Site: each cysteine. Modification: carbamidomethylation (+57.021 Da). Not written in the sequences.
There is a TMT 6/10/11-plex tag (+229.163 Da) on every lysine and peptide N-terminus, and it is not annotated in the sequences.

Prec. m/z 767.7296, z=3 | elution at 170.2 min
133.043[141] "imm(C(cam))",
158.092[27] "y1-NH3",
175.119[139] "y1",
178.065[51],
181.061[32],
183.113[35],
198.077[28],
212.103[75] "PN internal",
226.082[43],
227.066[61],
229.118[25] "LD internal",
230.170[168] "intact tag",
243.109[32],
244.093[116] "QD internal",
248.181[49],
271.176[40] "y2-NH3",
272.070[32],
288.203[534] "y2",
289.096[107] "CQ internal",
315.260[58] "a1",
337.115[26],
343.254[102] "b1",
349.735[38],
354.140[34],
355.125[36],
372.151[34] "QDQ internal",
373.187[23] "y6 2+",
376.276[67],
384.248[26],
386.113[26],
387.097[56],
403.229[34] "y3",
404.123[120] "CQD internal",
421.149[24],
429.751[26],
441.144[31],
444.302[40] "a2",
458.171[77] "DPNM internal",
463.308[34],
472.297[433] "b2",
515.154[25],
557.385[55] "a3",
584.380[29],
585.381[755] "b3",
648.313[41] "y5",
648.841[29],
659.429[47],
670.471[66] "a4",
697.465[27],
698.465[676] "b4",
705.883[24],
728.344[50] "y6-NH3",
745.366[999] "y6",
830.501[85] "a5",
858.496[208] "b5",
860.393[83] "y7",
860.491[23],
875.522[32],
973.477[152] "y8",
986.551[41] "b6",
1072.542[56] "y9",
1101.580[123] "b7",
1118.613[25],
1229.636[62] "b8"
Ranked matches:
  IELLCQDQVLDPNMDLR, 0.99
Error: -1.6 ppm; Intensity explained: 85%; Cleavages seen: 15 of 16; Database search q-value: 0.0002; Protein's organism: Homo sapiens; Stretches of unproven order: N13-M14

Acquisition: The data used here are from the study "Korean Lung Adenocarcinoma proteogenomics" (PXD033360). The material is from Homo sapiens. Sample conditions: material: lung tissue; clinical group: never-smoker lung adenocarcinoma without EGFR or ALK alteration; extract: tryptic peptides, high-pH reversed-phase fraction, global proteome; fraction: 13. Protein digestion was performed with trypsin. Fragmentation was carried out by HCD, with Q Exactive as the instrument.